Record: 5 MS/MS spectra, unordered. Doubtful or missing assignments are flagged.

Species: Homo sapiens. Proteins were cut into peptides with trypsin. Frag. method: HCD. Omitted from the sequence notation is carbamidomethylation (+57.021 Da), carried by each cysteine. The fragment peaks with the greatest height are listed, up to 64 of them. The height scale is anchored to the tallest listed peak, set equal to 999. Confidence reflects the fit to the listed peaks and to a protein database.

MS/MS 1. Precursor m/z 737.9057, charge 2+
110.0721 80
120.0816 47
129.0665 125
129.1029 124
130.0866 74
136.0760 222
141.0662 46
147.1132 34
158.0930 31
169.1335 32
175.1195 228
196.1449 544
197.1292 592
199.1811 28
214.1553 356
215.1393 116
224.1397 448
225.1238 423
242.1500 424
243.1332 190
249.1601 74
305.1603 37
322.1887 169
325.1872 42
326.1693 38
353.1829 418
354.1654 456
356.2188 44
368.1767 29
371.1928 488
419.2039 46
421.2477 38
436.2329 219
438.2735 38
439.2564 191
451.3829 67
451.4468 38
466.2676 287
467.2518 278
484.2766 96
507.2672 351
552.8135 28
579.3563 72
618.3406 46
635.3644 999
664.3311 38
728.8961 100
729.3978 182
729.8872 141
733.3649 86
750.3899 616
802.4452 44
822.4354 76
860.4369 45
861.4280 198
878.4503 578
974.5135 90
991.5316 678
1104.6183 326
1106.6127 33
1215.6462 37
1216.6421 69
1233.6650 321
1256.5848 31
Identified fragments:
120.0816  imm F
158.0930  y1-NH3
175.1195  y1
214.1553  a2
215.1393  internal LE-CO
224.1397  b2-H2O
225.1238  b2-NH3
242.1500  b2
243.1332  internal LE
305.1603  y2-NH3
322.1887  y2
353.1829  b3-H2O
354.1654  b3-NH3
356.2188  internal LEI
371.1928  b3
419.2039  y3-NH3
436.2329  y3
466.2676  b4-H2O
467.2518  b4-NH3
484.2766  b4
507.2672  y4
552.8135  y9++
579.3563  b5-H2O
618.3406  y5-NH3
635.3644  y5
728.8961  parent-H2O++
729.3978  parent-NH3++
733.3649  y6-NH3
750.3899  y6
822.4354  b7-H2O
860.4369  y7-H2O
861.4280  y7-NH3
878.4503  y7
974.5135  y8-NH3
991.5316  y8
1104.6183  y9
1215.6462  y10-H2O
1216.6421  y10-NH3
1233.6650  y10
Candidate: QLEILQDKANFR - 99%
Modified residues: none

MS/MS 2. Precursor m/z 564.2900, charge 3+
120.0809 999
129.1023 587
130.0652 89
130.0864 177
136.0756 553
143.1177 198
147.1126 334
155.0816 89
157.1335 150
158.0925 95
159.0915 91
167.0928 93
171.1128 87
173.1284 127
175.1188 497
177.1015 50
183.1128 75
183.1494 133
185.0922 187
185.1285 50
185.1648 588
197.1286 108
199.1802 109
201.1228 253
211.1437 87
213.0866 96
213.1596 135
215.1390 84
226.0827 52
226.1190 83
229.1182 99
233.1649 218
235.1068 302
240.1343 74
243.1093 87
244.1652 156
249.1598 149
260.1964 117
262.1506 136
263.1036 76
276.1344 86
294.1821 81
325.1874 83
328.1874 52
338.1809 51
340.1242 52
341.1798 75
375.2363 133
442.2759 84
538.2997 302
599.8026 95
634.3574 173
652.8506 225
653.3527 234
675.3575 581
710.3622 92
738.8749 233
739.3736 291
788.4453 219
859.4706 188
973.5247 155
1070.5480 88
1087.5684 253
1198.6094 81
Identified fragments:
120.0809  imm F
136.0756  imm Y
157.1335  internal AI-CO
158.0925  y1-NH3
173.1284  internal IS-CO
175.1188  y1
183.1128  internal IS-H2O
185.1285  internal AI
185.1648  a2
201.1228  internal IS
213.1596  b2
229.1182  internal LD
235.1068  internal DF-CO
243.1093  internal QN
262.1506  y2
263.1036  internal DF
276.1344  internal FQ
328.1874  b3
338.1809  y5++
375.2363  y3
538.2997  y4
599.8026  y10-NH3++
675.3575  y5
739.3736  y12++
788.4453  y6
859.4706  y7
973.5247  y8
1070.5480  y9-NH3
1087.5684  y9
1198.6094  y10-NH3
Candidate: VLDFQNNAIHYISR as its M+1 isotope - 70%; alternatively VLDFQ(+0.98)NNAIHYISR - 20%
The 1 Da shift has two readings: isotope or deamidation.

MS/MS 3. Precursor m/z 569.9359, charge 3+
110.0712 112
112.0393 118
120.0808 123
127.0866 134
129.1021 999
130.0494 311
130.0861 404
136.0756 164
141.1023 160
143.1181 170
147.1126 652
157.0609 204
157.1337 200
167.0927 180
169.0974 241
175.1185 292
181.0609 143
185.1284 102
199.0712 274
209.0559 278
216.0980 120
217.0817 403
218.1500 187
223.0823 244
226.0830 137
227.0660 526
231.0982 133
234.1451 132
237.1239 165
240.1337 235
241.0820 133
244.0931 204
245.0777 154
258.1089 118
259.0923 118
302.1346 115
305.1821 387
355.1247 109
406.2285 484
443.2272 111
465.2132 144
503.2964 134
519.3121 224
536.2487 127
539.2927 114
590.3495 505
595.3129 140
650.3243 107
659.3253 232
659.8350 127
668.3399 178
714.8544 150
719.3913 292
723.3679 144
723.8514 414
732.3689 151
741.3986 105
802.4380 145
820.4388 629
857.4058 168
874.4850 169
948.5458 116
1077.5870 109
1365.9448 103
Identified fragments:
129.1021  y1-H2O
130.0494  a1
130.0861  y1-NH3
147.1126  y1
157.1337  internal AL-CO
185.1284  internal AL
216.0980  internal SQ
217.0817  a2
218.1500  y2
227.0660  b2-H2O
231.0982  internal TE
241.0820  internal EE-H2O
245.0777  b2
258.1089  internal QE
259.0923  internal EE
302.1346  internal TEA
305.1821  y3
355.1247  b3-H2O
406.2285  y4
519.3121  y5
539.2927  y10++
590.3495  y6
659.3253  y12-H2O++
659.8350  y12-NH3++
668.3399  y12++
719.3913  y7
723.3679  y13-H2O++
723.8514  y13-NH3++
732.3689  y13++
802.4380  y8-H2O
820.4388  y8
948.5458  y9
1077.5870  y10
Candidate: (+42.01)-DSQEEEKTEALTSAK - 99%
Modified residues: acetylation on the N-terminus

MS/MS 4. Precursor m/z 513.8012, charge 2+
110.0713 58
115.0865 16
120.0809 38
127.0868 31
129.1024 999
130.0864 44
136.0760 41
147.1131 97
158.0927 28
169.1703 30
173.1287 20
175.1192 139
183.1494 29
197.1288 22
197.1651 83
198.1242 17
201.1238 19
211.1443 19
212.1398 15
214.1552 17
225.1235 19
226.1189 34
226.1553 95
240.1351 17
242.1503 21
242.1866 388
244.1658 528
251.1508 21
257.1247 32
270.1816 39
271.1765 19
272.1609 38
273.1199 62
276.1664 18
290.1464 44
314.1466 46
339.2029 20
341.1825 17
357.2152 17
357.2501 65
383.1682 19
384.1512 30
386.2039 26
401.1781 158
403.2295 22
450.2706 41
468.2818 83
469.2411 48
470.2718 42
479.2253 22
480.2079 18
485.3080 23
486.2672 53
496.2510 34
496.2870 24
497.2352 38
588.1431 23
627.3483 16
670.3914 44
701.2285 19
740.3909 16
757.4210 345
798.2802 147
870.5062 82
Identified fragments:
129.1024  a1
130.0864  y1-NH3
147.1131  y1
173.1287  internal IS-CO
183.1494  internal LP-CO
201.1238  internal IS
211.1443  internal LP
214.1552  internal QL-CO
226.1553  y2-H2O
242.1503  internal QL
242.1866  a2
244.1658  y2
257.1247  internal QQ
270.1816  b2
273.1199  internal SGQ
314.1466  internal GQQ
339.2029  b3-H2O
357.2152  b3
357.2501  y3
386.2039  internal ISGQ
401.1781  internal SGQQ
468.2818  y4-NH3
485.3080  y4
670.3914  y6
740.3909  y7-NH3
757.4210  y7
870.5062  y8
Candidate: (+43.01)-IISGQQLPK - 99%
Modified residues: carbamylation on the N-terminus

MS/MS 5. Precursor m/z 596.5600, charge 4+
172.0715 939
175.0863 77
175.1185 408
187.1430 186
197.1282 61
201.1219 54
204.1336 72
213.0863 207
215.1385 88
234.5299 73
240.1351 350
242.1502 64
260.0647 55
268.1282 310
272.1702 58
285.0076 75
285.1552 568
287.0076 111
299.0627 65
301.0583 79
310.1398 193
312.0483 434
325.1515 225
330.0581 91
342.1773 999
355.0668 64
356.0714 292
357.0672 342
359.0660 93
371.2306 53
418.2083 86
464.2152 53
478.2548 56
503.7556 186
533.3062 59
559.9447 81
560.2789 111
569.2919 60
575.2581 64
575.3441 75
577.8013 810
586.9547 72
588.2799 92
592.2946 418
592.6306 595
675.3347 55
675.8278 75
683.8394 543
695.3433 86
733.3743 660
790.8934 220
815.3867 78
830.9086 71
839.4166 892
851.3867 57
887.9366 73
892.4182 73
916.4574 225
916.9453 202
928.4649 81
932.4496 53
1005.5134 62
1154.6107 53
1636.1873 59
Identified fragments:
172.0715  b1
175.1185  y1
197.1282  internal VP
213.0863  internal PD
268.1282  b2-NH3
285.1552  b2
310.1398  internal PPD
325.1515  b3-NH3
342.1773  b3
464.2152  internal PGPPD
559.9447  y14+++
560.2789  y14+++ M+1
569.2919  y9-NH3++
575.3441  y4
577.8013  y9++
592.2946  y15+++
592.6306  y15+++ M+1
675.3347  b13-NH3++
683.8394  b13++
733.3743  y12++
790.8934  y13++
830.9086  y14-NH3++
839.4166  y14++
887.9366  y15++
916.4574  y16++
Candidate: (+43.01)-QLGLPGPPDVPDHAAYHPFRR - 99%
Modified residues: carbamylation on the N-terminus